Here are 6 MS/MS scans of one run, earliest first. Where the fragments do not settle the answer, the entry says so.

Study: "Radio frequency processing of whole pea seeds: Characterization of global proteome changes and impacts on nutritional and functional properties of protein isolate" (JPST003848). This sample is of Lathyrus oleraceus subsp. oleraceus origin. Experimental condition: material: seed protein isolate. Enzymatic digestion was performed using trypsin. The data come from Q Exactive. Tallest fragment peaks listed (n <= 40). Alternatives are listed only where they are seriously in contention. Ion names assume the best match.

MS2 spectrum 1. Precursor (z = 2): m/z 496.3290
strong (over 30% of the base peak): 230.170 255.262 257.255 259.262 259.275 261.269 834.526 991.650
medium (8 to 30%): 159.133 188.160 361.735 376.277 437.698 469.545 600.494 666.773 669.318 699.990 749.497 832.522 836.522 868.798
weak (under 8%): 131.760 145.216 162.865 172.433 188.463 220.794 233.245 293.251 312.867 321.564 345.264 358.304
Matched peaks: none made
Proposed sequence: unidentified

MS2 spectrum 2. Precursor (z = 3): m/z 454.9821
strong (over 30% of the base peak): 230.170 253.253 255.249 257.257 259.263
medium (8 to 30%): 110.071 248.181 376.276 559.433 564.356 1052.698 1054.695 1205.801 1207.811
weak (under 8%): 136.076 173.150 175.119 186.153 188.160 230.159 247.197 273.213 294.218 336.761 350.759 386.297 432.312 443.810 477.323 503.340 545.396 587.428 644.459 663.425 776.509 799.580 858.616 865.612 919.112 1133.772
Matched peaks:
- 230.170: tag ion
- 564.356: y4
- 559.433: a1
- 799.580: b3
- 294.218: b1(2+)
- 350.759: b2(2+)
- 587.428: b1
- 663.425: y5
- 136.076: imm(Y)
- 175.119: y1
- 776.509: y6
Proposed sequence: (tmt)-K(tmt)LVYILR (prob. 50%)

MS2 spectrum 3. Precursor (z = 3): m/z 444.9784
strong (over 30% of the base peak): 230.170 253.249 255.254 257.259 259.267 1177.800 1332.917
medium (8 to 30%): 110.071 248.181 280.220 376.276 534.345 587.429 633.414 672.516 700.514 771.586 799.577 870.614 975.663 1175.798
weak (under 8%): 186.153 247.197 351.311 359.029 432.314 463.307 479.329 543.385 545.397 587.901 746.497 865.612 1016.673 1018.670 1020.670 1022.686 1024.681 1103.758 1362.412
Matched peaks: none made
Proposed sequence: not identified

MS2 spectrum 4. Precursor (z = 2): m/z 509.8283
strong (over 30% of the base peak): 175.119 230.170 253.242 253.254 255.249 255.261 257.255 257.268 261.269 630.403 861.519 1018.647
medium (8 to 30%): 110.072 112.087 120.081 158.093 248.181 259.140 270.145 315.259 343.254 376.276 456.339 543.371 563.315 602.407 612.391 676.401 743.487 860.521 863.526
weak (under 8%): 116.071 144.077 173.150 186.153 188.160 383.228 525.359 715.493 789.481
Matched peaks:
- 230.170: tag ion
- 1018.647: precursor
- 175.119: y1
- 630.403: b4
- 343.254: b1
- 612.391: b4-H2O
- 543.371: b3
- 676.401: y6
- 315.259: a1
- 158.093: y1-NH3
- 456.339: b2
- 259.140: y2-NH3
- 743.487: b5
- 602.407: a4
- 563.315: y5
- 112.087: imm(R-NH3)
- 715.493: a5
- 525.359: b3-H2O
Proposed sequence: (tmt)-ILSSLTR (prob. 85%)
Theoretical neutral mass: 1017.6385 Da

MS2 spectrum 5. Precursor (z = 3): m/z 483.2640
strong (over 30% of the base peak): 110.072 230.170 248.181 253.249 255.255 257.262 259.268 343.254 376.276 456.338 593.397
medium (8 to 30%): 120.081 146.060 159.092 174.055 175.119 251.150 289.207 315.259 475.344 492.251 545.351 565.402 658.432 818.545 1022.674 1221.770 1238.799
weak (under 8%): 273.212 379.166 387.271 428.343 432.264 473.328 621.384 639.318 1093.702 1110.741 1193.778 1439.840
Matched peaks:
- 110.072: imm(H)
- 230.170: tag ion
- 492.251: b2
- 120.081: imm(F)
- 175.119: y1
- 621.384: y5
- 379.166: b1
- 387.271: y3
- 639.318: b3
Proposed sequence: [+229.1629]-C[+45.9877]LFTSPHLVR (prob. 60%)

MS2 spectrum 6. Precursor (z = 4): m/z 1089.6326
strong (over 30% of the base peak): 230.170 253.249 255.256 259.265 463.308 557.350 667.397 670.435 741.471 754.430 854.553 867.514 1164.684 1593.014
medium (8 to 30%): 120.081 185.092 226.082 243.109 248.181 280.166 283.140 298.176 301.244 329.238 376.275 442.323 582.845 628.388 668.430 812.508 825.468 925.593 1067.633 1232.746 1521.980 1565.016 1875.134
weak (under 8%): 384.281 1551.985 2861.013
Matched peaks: none made
Proposed sequence: not identified